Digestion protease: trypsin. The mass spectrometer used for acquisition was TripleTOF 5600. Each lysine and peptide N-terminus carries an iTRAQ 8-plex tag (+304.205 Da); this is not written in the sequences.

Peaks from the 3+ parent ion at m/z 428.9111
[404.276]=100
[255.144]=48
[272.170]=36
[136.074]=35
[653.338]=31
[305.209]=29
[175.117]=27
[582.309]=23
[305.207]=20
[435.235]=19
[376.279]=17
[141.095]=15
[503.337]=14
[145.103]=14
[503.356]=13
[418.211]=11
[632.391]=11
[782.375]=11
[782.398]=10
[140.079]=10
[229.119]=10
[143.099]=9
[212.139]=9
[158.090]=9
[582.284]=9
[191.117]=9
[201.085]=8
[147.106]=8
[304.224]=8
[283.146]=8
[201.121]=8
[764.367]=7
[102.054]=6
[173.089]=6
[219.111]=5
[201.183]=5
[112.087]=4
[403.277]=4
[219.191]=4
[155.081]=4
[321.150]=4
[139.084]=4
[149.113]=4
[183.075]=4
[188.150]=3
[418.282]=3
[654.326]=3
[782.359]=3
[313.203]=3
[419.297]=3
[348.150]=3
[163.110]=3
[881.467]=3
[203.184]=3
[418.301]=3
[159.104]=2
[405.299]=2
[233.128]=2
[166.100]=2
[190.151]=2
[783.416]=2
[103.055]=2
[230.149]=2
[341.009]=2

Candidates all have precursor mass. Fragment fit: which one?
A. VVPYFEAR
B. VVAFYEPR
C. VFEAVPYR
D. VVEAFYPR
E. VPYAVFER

D, peptide VVEAFYPR.

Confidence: high
Marked peaks: 102.054 -> imm E, 112.087 -> imm R-NH3, 136.074 -> imm Y, 158.090 -> y1-NH3, 175.117 -> y1, 183.075 -> EA-H2O internal, 191.117 -> AF-CO internal, 201.085 -> EA internal, 201.121 -> VE-CO internal, 219.111 -> AF internal, 229.119 -> VE internal, 255.144 -> y2-NH3, 272.170 -> y2, 283.146 -> y4-NH3++, 305.209 -> intact tag, 376.279 -> a1, 404.276 -> b1, 418.211 -> y3-NH3, 435.235 -> y3, 503.356 -> b2, 582.309 -> y4, 632.391 -> b3, 653.338 -> y5, 764.367 -> y6-H2O, 782.375 -> y6, 881.467 -> y7